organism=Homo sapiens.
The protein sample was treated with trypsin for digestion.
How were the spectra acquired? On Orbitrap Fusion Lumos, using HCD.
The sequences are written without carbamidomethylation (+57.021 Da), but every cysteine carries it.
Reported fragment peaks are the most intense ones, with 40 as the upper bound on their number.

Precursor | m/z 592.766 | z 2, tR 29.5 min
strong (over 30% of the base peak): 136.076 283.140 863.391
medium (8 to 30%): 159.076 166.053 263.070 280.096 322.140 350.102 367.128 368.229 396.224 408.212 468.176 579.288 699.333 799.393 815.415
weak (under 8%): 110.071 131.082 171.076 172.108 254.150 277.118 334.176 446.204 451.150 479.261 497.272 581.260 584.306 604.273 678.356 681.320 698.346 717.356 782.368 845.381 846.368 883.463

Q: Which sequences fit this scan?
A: SAYPGQITSNM[+15.9949]
Est. probability: 99%

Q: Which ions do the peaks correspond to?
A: 136.08 imm Y, 283.14 internal PGQ, 863.39 y8, 166.05 y1, 280.10 y2, 468.18 y4, 396.22 internal PGQI, 367.13 y3, 799.39 y8-64, 350.10 y3-17, 159.08 b2, 263.07 y2-17, 322.14 b3, 451.15 y4-17, 497.27 internal PGQIT, 846.37 y8-17, 131.08 a2, 581.26 y5, 604.27 b6, 446.20 internal YPGQ, 845.38 y8-18, 717.36 b7, 584.31 internal PGQITS